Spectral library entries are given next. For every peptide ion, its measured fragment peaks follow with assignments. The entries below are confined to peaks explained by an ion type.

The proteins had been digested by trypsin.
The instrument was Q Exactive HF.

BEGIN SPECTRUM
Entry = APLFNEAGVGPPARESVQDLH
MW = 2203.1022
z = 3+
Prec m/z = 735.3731
120.081;28 "imm. F"
141.102;30 "a2"
156.077;100 "y1"
169.097;43 "b2"
183.148;29 "int PL-CO"
211.144;21 "int PL"
244.093;11 "int NE"
251.148;5 "y2-H2O"
262.119;6 "int FN"
264.172;8 "b3-H2O"
269.160;28 "y2"
282.180;18 "b3"
358.213;7 "int PLF"
384.185;6 "y3"
429.249;5 "b4"
672.326;6 "b6"
1037.492;13 "y9-NH3"
1151.584;7 "y10"
1248.629;5 "y11"
1305.663;8 "y12"
END SPECTRUM
Match confidence: 0.99

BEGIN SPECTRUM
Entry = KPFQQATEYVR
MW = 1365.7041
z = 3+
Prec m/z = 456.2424
120.081;73 "imm. F"
129.112;7 "imm. R"
136.076;72 "imm. Y"
155.081;11 "int AT-H2O"
158.092;12 "y1-NH3"
173.092;9 "int AT"
175.119;100 "y1"
203.102;14 "int TE-CO"
209.128;8 "b2-NH3"
213.087;9 "int TE-H2O"
217.133;23 "int PF-CO"
226.155;26 "b2"
231.096;25 "int TE"
245.127;16 "int PF"
251.147;8 "b4++"
257.160;21 "y2-NH3"
274.188;29 "y2"
276.133;15 "int FQ"
355.212;20 "b3-H2O"
373.185;16 "int PFQ"
373.229;11 "b3"
394.161;9 "int TEY"
420.220;11 "y3-NH3"
437.250;67 "y3"
484.258;23 "b4-NH3"
501.280;15 "b4"
548.284;15 "y4-H2O"
566.295;41 "y4"
612.317;10 "b5-NH3"
629.335;16 "b5"
667.339;66 "y5"
738.372;12 "y6"
END SPECTRUM
Match confidence: 0.99